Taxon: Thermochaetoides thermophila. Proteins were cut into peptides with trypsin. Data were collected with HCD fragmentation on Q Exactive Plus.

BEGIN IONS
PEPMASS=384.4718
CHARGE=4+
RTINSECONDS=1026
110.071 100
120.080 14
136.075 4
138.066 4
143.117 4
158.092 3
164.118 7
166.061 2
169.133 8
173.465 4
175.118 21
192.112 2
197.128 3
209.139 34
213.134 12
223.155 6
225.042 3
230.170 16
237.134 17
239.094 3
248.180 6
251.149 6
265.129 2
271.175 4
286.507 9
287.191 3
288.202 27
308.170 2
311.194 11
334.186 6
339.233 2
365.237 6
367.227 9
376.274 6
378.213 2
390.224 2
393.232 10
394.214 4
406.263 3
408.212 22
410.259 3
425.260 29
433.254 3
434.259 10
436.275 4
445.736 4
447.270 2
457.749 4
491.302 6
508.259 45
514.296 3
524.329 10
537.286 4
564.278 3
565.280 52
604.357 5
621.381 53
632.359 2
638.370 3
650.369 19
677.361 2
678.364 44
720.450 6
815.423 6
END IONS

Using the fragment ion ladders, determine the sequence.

The precursor, m/z 384.4718 with charge state 4+, has neutral mass 1533.858 Da.

We read the y series from the C-terminus, starting from water plus a proton (19.018):
y1 175.118: +156.100 = R
y2 288.202: +113.084 = L/I
y3 425.260: +137.058 = H
y4 524.329: +99.069 = V
y5 621.381: +97.052 = P
y6 720.450: +99.069 = V
Taking the last y ion from MH+ leaves 814.42 = a gap, left open

We read the b series from the N-terminus, starting from a proton (1.007):
b1 393.232: +392.225 = Y with the terminal +229.16
b2 508.259: +115.027 = D
b3 565.280: +57.021 = G
b4 678.364: +113.084 = L/I
b5 815.423: +137.059 = H

The matched peptide reads (tmt)-YDGIHVPVHIR and has a calculated mass of 1533.862 Da. The mass differences alone cannot distinguish L from I.

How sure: secure, 99%
Fragment ions:
- y1, 175.118
- y2, 288.202
- y3, 425.260
- y3++, 213.134
- y4, 524.329
- y5, 621.381
- y5++, 311.194
- y6, 720.450
- y7+++, 286.507
- b1, 393.232
- b2, 508.259
- b3, 565.280
- b4, 678.364
- b5, 815.423
- b5++, 408.212
- b6++, 457.749
- y1-NH3, 158.092
- y2-NH3, 271.175
- y5-NH3, 604.357
- a1, 365.237
- a3, 537.286
- a4, 650.369
- VP-CO internal, 169.133
- VP internal, 197.128
- HV-CO internal, 209.139
- IH-CO internal, 223.155
- HV internal, 237.134
- IH internal, 251.149
- GIH internal, 308.170
- HVP internal, 334.186
- HVPV internal, 433.254
- IHVP internal, 447.270
- immonium H, 110.071
- immonium Y, 136.075
- intact tag, 230.170